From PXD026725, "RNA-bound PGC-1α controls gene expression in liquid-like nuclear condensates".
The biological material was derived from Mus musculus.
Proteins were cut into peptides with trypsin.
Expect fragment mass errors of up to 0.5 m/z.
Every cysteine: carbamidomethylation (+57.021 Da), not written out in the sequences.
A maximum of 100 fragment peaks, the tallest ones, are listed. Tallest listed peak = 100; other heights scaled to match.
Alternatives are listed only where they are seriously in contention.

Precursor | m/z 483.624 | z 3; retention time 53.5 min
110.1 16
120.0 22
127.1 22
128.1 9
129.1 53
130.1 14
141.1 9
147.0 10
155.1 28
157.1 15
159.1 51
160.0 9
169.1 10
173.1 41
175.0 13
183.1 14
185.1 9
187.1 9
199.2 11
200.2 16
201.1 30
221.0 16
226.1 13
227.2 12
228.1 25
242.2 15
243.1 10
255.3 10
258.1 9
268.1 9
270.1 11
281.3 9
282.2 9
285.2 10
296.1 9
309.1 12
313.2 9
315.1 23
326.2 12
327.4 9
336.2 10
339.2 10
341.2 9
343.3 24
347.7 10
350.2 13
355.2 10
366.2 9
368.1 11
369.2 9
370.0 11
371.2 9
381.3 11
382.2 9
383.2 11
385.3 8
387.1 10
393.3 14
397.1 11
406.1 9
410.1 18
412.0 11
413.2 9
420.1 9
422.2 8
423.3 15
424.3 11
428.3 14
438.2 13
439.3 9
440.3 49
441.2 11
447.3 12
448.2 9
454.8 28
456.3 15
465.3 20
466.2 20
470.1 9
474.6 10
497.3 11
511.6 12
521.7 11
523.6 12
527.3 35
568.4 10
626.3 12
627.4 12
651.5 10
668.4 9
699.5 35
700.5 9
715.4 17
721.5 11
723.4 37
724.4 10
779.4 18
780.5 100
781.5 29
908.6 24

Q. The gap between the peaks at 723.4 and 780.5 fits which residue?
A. The difference is 57.1, which corresponds to glycine (G), residue mass 57.0.

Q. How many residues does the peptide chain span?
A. A total of 14 residues.

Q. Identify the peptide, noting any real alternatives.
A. LSLNLKGPVSPPAR
Confidence in the match: confident

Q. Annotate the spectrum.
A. y1 at 175.0, y3 at 343.3, y4 at 440.3, y5 at 527.3, y6 at 626.3, y7 at 723.4, y8 at 780.5, y9 at 908.6, y9(2+) at 454.8, y11(2+) at 568.4, y13(2+) at 668.4, b2 at 201.1, b4 at 428.3, y1-H2O at 157.1, y2-H2O at 228.1, y4-H2O at 422.2, y4-NH3 at 423.3, b6-H2O at 651.5, a2 at 173.1, y4+i at 441.2, y7+i at 724.4, y8+i at 781.5